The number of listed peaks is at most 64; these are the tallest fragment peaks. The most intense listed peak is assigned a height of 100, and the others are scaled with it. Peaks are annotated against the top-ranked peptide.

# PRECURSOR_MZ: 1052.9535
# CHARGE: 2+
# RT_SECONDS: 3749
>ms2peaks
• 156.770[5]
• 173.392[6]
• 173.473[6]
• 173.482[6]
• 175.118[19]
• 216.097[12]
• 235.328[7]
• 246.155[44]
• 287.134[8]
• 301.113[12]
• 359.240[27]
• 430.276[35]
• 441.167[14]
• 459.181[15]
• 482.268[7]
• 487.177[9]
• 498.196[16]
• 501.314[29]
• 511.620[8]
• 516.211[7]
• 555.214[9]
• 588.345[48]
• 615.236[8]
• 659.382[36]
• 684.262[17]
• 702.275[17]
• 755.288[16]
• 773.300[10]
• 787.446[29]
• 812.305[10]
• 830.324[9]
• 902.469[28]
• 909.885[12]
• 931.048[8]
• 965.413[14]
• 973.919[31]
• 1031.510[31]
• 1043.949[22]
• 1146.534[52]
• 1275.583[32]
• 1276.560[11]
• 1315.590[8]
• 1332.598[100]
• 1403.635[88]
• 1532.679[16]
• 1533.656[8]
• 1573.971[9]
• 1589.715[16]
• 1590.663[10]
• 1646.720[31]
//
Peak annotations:
* 175.118 = y1
* 246.155 = y2
* 359.240 = y3
* 430.276 = y4
* 501.314 = y5
* 588.345 = y6
* 659.382 = y7
* 787.446 = y8
* 902.469 = y9
* 1031.510 = y10
* 1146.534 = y11
* 1275.583 = y12
* 1332.598 = y13
* 1403.635 = y14
* 1532.679 = y15
* 1589.715 = y16
* 1646.720 = y17
* 909.885 = y19²⁺
* 973.919 = y21²⁺
* 216.097 = b3
* 287.134 = b4
* 459.181 = b6
* 516.211 = b7
* 702.275 = b9
* 773.300 = b10
* 830.324 = b11
* 965.413 = y21-NH3²⁺
* 441.167 = b6-H2O
* 498.196 = b7-H2O
* 555.214 = b8-H2O
* 684.262 = b9-H2O
* 755.288 = b10-H2O
* 812.305 = b11-H2O
* 1043.949 = p-H2O²⁺
* 301.113 = internal GAGD
Peptide matches:
#1 SAGAGDGGEAGEDEDQASAAIAR 0.99
Elemental formula: C81H129N27O39
Calculated mass: 2103.8941 Da
Backbone bonds with an ion: 20 of 22
Protein: PTS system D-glucosamine-specific IIC component (ABID13_005032, A0ABV2G502)
Protein's organism: Enterocloster citroniae
Order not shown by the fragments: S1-A2, G5-D6

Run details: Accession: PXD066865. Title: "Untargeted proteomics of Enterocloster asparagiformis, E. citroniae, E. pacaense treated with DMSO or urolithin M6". Digestion enzyme: trypsin. These spectra were measured on Orbitrap Fusion.